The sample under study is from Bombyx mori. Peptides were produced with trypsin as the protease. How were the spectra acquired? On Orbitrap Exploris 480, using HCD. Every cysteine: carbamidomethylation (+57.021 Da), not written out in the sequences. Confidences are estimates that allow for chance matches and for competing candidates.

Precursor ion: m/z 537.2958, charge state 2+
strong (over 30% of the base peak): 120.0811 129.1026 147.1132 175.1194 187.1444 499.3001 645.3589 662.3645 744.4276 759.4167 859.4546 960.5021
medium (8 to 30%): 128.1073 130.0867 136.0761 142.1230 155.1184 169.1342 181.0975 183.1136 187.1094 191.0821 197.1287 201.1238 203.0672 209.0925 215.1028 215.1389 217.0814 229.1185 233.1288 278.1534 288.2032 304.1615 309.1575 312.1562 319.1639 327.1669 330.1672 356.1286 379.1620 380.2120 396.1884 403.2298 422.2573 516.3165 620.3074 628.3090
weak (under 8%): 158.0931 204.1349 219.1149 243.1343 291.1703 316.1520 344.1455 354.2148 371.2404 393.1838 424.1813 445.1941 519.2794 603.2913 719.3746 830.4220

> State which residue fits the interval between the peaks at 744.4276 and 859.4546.
That is a gap of 115.0270, so it matches aspartate (D) (residue mass 115.0269).

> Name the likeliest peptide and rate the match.
ITDVEIVER [very strong, 99%]

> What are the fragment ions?
y1 at 175.1194, y2 at 304.1615, y3 at 403.2298, y4 at 516.3165, y5 at 645.3589, y6 at 744.4276, y7 at 859.4546, y8 at 960.5021, b2 at 215.1389, b3 at 330.1672, y1-NH3 at 158.0931, b2-H2O at 197.1287, b3-H2O at 312.1562, a2 at 187.1444, int. TDV at 316.1520, int. DVE at 344.1455, int. TDVE at 445.1941

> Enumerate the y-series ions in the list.
y1, y2, y3, y4, y5, y6, y7 and y8.

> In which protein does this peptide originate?
5-oxoprolinase (A0A8R2GCF5), residues 1147 to 1155.

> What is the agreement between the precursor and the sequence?
The error is +0.6 ppm relative to the theoretical m/z of 537.2955.

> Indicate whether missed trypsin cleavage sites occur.
None.